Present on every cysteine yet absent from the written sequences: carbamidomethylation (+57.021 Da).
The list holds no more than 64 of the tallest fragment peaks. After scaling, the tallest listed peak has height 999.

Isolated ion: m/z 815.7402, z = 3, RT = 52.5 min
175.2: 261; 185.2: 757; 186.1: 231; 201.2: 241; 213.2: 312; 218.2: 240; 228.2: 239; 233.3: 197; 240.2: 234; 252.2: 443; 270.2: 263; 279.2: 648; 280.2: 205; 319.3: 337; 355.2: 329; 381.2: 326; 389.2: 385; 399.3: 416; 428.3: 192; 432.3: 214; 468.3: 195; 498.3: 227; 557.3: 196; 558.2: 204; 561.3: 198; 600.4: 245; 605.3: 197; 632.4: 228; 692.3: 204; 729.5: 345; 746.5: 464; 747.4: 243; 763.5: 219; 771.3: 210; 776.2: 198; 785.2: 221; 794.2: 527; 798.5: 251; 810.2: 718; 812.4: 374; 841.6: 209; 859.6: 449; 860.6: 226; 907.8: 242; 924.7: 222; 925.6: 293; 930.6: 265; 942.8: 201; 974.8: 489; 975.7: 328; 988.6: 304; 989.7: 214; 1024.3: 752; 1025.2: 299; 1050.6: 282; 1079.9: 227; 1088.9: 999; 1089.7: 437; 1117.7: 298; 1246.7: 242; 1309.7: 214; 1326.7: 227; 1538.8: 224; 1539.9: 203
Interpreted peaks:
218.2: y2 +AK
319.3: y3 +T
432.3: y4 +L
561.3: y5 +E
632.4: y6 +A
746.5: y7 +N
859.6: y8 +I
988.6: y9 +E
1117.7: y10 +E
1246.7: y11 +E
974.8: y17²⁺
1024.3: y18²⁺ +V
1088.9: y19²⁺ +E
270.2: b2 +[+27.9949]-IK
399.3: b3 +E
498.3: b4 +V
600.4: b10²⁺
729.5: b12²⁺ +EE
794.2: b13²⁺ +E
907.8: b15²⁺ +IN
201.2: y2-NH3
841.6: y8-H2O or b14-H2O²⁺
810.2: parent-H2O³⁺
747.4: y7 13C
860.6: y8 13C
989.7: y9 13C
Top hit: [+27.9949]-IKEVTERAEDEEEINAELTAK 0.85
Molecular formula: C102H169N27O42 | Calculated monoisotopic mass: 2444.1918 Da | Bond coverage: 13 of 20 | Order not fixed by the main ion series: I1-K2, T5-D10, A20-K21

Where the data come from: Source species: Homo sapiens. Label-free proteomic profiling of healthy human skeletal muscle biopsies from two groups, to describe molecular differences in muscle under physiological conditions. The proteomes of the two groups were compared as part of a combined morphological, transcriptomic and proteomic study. The sample: material: skeletal muscle biopsy; clinical group: healthy (no neuromuscular disorder); extract: whole tissue protein lysate, tryptic digest. Proteolytic enzyme: trypsin. Precursors were fragmented using HCD; instrument: Orbitrap Fusion Lumos. Low-resolution MS/MS; allow 0.5 m/z on fragment masses.